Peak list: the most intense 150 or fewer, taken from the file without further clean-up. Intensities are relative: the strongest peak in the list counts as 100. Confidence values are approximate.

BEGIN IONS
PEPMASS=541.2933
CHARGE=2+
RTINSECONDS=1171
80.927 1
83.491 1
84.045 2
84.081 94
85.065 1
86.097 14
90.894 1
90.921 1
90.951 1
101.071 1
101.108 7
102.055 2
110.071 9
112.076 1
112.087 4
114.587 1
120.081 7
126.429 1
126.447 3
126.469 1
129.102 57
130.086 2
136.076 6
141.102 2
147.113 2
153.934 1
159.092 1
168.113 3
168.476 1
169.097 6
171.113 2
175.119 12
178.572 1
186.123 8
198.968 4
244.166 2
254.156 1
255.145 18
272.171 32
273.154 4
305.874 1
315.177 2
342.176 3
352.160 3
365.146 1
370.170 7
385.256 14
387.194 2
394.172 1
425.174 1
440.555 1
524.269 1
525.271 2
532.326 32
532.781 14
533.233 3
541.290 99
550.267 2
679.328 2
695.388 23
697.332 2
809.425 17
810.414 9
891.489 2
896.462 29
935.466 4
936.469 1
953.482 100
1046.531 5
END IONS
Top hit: KGSNYFIPR
Assignment confidence: confident, 99%
Precursor error: +0.4 ppm
Explained intensity: 82%
Species: Sordaria macrospora
Stretches of unproven order: none
Assigned peaks:
K-NH3 immonium 84.081
L/I immonium 86.097
a1 101.108
R-NH3 immonium 112.087
F immonium 120.081
Y immonium 136.076
b2-H2O 168.113
b2-NH3 169.097
y1 175.119
b2 186.123
b3-H2O 255.145
y2 272.171
b3 273.154
internal SNY 365.146
b4-NH3 370.170
y3 385.256
b4 387.194
y4 532.326
precursor-NH3²⁺ 532.781
b5-NH3 533.233
precursor²⁺ 541.290
b5 550.267
y5 695.388
b6 697.332
y6 809.425
b7 810.414
y7 896.462
y8-H2O 935.466
y8-H2O M+1 936.469
y8 953.482

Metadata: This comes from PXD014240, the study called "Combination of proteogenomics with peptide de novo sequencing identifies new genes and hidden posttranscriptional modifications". The sample originates from Sordaria macrospora. Conditions of this sample: strain: R19027 (wild type); genotype: wild type; genome: PRJNA391581; material: mycelium; time: 7 days; medium: BMM liquid medium; method: trypsin digestion, pH 8. Digest: trypsin.